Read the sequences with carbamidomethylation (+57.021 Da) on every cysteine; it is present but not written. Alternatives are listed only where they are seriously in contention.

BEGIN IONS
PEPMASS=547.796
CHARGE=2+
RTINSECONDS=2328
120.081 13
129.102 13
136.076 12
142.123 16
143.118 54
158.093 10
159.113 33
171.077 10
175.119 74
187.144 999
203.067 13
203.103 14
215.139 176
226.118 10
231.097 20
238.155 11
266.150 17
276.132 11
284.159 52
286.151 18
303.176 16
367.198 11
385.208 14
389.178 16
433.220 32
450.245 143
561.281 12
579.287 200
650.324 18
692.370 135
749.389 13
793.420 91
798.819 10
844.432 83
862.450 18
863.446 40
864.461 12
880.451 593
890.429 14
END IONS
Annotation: a2 = 187.144, y7 = 880.451, y4 = 579.287, b2 = 215.139, y3 = 450.245, y5 = 692.370, y6 = 793.420, y1 = 175.119, b3-18 = 284.159, y3-17 = 433.220, y7-18 = 862.450, y2-17 = 286.151, y2 = 303.176, b4-18 = 385.208, imm F = 120.081, y4-18 = 561.281, internal FQ = 276.132, y1-17 = 158.093
Putative peptide: TLSTLEFQR
Confidence: probable, 90%
Other contenders: TLSTIEFQR [outside chance, 5%]
Mass alone cannot separate the I and L versions.
Modifications: none | Theoretical neutral mass: 1093.5768 Da | Share of listed intensity explained: 86% | Precursor neutral mass: 1093.577 Da

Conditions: Taxon: Homo sapiens. Peptide fragmentation: HCD.